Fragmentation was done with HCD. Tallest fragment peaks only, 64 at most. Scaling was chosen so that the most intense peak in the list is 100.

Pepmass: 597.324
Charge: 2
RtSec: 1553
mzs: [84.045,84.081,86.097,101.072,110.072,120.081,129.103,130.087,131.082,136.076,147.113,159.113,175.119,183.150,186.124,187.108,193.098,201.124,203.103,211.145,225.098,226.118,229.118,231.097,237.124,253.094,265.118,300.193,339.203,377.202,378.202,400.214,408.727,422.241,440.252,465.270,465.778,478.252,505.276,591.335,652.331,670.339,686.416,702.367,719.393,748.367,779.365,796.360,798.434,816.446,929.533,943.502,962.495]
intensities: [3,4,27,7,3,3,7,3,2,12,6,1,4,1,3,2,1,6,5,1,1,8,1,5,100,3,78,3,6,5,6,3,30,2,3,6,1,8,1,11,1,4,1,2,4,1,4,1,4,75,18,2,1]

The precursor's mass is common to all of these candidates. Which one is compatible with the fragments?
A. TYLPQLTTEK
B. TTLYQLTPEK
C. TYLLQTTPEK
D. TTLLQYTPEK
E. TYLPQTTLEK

A

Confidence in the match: 99%
Interpreted peaks:
| m/z | ion |
|---|---|
| 147.113 | y1 +K |
| 377.202 | y3 +TE |
| 478.252 | y4 +T |
| 591.335 | y5 +L |
| 719.393 | y6 +Q |
| 816.446 | y7 +P |
| 408.727 | y7++ |
| 929.533 | y8 +L |
| 465.270 | y8++ |
| 265.118 | b2 +TY |
| 378.202 | b3 +L |
| 129.103 | y1-H2O |
| 130.087 | y1-NH3 |
| 702.367 | y6-NH3 |
| 798.434 | y7-H2O |
| 400.214 | y7-NH3++ |
| 237.124 | a2 |
| 183.150 | LP-CO internal |
| 203.103 | TT internal |
| 211.145 | LP internal |
| 226.118 | PQ internal |
| 231.097 | TE internal |
| 339.203 | LPQ internal |
| 440.252 | PQLT internal |
| 670.339 | PQLTTE internal |
| 84.045 | immonium E-H2O |
| 84.081 | immonium K-NH3 |
| 86.097 | immonium L/I |
| 101.072 | immonium Q |
| 136.076 | immonium Y |